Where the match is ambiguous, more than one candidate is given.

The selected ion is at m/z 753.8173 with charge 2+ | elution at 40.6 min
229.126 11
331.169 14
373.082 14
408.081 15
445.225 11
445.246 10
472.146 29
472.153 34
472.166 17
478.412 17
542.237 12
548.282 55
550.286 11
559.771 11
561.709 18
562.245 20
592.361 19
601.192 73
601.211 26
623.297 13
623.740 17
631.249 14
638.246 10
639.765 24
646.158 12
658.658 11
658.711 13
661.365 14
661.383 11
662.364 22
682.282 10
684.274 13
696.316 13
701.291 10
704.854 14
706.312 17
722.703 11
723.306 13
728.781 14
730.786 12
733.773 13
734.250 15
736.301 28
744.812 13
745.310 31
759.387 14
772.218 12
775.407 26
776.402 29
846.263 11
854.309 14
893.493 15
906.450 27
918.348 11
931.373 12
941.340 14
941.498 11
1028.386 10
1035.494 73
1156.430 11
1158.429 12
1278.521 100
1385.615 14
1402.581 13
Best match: DIY(+79.97)EMNLSQWK, probability 99%
Calculated monoisotopic mass: 1505.6262 Da; From protein: Zinc finger protein 30 homolog (ZFP30, Q9Y2G7); Protein positions: 94-104; Taxon: Homo sapiens; Observed mass: 1505.620 Da; Order not shown by the fragments: D1-I2, S8-K11
Annotated peaks: 472.146 = b3, 548.282 = y4, 601.192 = b4, 631.249 = y9-NH3²⁺, 639.765 = y9²⁺, 661.365 = y5, 744.812 = precursor-H2O²⁺, 745.310 = precursor-NH3²⁺, 775.407 = y6, 846.263 = b6, 906.450 = y7, 941.340 = b7-H2O, 1028.386 = b8-H2O, 1035.494 = y8, 1156.430 = b9-H2O, 1278.521 = y9

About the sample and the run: The sample was obtained from Homo sapiens. Sample details: strain: HEK293T; material: cell lysate; extract: TiO2 phosphopeptide enrichment. The peptides result from digestion with trypsin.